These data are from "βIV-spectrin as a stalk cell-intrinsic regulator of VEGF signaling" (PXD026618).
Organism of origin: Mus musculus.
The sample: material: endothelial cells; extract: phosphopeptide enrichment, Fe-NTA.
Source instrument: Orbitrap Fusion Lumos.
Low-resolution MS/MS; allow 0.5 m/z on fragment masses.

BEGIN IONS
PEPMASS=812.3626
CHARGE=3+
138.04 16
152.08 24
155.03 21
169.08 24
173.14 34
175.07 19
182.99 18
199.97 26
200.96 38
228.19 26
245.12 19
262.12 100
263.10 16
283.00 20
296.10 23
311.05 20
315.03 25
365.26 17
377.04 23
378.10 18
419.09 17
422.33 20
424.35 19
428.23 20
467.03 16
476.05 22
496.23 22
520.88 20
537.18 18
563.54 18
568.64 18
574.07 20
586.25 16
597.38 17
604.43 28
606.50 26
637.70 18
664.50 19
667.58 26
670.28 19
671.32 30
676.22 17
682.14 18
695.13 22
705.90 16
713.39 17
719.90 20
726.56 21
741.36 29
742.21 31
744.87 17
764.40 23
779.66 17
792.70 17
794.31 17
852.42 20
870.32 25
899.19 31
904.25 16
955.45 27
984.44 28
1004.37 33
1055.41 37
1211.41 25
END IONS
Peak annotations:
| m/z | ion |
|---|---|
| 175.07 | y1 +R |
| 262.12 | y2 +S |
| 377.04 | y3 +D |
| 476.05 | y4 +V |
| 741.36 | y6 +HQ |
| 870.32 | y7 +E |
| 984.44 | y8 +N |
| 1055.41 | y9 +A |
| 1211.41 | y11 +GV |
| 606.50 | y11++ |
| 792.70 | y14++ +DEE |
| 1004.37 | y17++ +LT[Phospho]E |
| 200.96 | b2 +LS |
| 428.23 | b4 +IN |
| 245.12 | y2-NH3 |
| 586.25 | y5-H2O |
| 852.42 | y7-H2O |
| 899.19 | y16-H3PO4++ |
| 955.45 | y17-H3PO4++ |
| 742.21 | y20-H3PO4+++ |
| 182.99 | b2-H2O |
| 296.10 | b3-H2O |
| 173.14 | a2 |
| 726.56 | b13++ or y13-H2O++ |
| 779.66 | p-H3PO4+++ |
Match: LSINLT[Phospho]EDEEGVANEHQVDSR [confident]
Modifications: phosphorylation on T6 | Formula: C96H156N29O43P | Intensity explained: 47% | Protein's organism: Mus musculus | Neutral mass: 2434.066 Da | Stretches of unproven order: L1-S2, I3-N4, L5-E7, D8-E10, G11-V12, H16-Q17